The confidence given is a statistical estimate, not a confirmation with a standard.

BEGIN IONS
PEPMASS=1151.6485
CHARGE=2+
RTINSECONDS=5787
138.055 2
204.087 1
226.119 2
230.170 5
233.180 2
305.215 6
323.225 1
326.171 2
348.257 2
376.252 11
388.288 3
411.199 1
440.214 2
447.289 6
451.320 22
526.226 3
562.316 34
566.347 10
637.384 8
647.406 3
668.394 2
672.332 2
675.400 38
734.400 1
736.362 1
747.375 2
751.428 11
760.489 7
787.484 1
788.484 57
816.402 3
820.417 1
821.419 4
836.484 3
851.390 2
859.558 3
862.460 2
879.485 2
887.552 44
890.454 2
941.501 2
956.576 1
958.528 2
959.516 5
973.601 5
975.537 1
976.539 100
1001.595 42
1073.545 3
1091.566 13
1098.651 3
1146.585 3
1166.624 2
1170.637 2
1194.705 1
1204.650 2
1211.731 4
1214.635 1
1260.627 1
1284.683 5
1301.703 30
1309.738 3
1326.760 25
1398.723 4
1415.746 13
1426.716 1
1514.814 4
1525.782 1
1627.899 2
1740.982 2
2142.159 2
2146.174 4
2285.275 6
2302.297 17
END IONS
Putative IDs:
1) (+304.21)-AADLLVNPLDPQNADK(+304.21): almost certain
Calculated mass: 2301.2826 Da; Mass error: -0.0 ppm; Bonds covered: 15 of 15; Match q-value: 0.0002; Protein: non-specific serine/threonine protein kinase (Srpk2, A0A8I6GM61); Position in protein: 667-682; Protein's organism: Rattus norvegicus
Labelled peaks: int PQ at 226.12, whole tag at 305.22, int PLD at 326.17, a1 at 348.26, b1 at 376.25, int PQNA at 411.20, int NPLD at 440.21, b2 at 447.29, y1 at 451.32, int PQNAD at 526.23, b3 at 562.32, y2 at 566.35, y3 at 637.38, a4 at 647.41, b4 at 675.40, y4-NH3 at 734.40, y4 at 751.43, a5 at 760.49, b5 at 788.48, a6 at 859.56, y5-NH3 at 862.46, y5 at 879.49, b6 at 887.55, y6-H2O at 958.53, y6-NH3 at 959.52, a7 at 973.60, y6 at 976.54, b7 at 1001.60, y7 at 1091.57, b8 at 1098.65, b9-NH3 at 1194.71, y8 at 1204.65, b9 at 1211.73, y9-NH3 at 1284.68, y9 at 1301.70, b10-NH3 at 1309.74, b10 at 1326.76, y10-NH3 at 1398.72, y10 at 1415.75, y11 at 1514.81, y12 at 1627.90, y13 at 1740.98, prec at 2302.30

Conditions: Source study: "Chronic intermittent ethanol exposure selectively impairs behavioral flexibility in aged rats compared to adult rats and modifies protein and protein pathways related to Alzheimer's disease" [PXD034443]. Material from Rattus norvegicus was analysed. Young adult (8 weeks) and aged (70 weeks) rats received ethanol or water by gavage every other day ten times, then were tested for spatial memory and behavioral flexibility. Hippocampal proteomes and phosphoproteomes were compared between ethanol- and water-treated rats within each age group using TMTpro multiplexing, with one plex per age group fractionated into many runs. Sample details: material: hippocampus; time: young adult (8 weeks old at start); tmt mix: ethanol gavage and water gavage rats; fraction: 3. The proteins underwent trypsin digestion. The instrument in this experiment was Q Exactive HF.